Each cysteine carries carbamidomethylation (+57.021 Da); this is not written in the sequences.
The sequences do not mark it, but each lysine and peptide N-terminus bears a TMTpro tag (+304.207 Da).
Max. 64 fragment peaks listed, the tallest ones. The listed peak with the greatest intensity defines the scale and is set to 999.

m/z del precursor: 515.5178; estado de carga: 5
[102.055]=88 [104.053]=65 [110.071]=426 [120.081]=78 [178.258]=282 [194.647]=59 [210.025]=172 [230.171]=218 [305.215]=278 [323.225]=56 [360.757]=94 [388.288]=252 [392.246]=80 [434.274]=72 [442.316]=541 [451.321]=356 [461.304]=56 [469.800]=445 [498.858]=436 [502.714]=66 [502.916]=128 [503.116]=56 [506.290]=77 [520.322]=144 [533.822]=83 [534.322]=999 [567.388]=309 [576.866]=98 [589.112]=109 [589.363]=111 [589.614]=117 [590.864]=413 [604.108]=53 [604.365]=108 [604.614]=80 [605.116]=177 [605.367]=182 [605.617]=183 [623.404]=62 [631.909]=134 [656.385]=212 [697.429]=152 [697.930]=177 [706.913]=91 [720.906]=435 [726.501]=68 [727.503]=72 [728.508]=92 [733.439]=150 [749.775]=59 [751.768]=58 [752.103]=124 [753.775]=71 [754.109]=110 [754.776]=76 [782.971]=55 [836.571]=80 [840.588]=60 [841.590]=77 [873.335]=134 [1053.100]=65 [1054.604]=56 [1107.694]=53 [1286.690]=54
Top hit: SNKEIMEHIKK
Assignment confidence: 99%
Monoisotopic mass: 2572.5517 Da | Error: +0.4 ppm | Share of listed intensity explained: 54% | Cleavages seen: 10 of 10 | Source protein: Small ribosomal subunit protein mS25 (Mrps25, Q9D125) | Organism: Mus musculus | Precursor neutral mass: 2572.553 Da
Peaks accounted for: {"immonium E": 102.055, "immonium M": 104.053, "immonium H": 110.071, "intact tag": 305.215, "b1": 392.246, "y2^2": 442.316, "y1": 451.321, "b3^2": 469.800, "y3^2": 498.858, "b2": 506.290, "b4^2": 534.322, "y4^2": 567.388, "b5^2": 590.864, "y5^2": 631.909, "b6^2": 656.385, "y6^2": 697.429, "y6^2+i": 697.930, "b7^2": 720.906}

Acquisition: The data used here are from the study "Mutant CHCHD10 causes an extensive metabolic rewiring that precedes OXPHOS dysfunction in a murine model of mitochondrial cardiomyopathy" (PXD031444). The biological material was derived from Mus musculus. Sample conditions: material: heart. Digest: trypsin. Instrument: Orbitrap Fusion Lumos; fragmentation: HCD.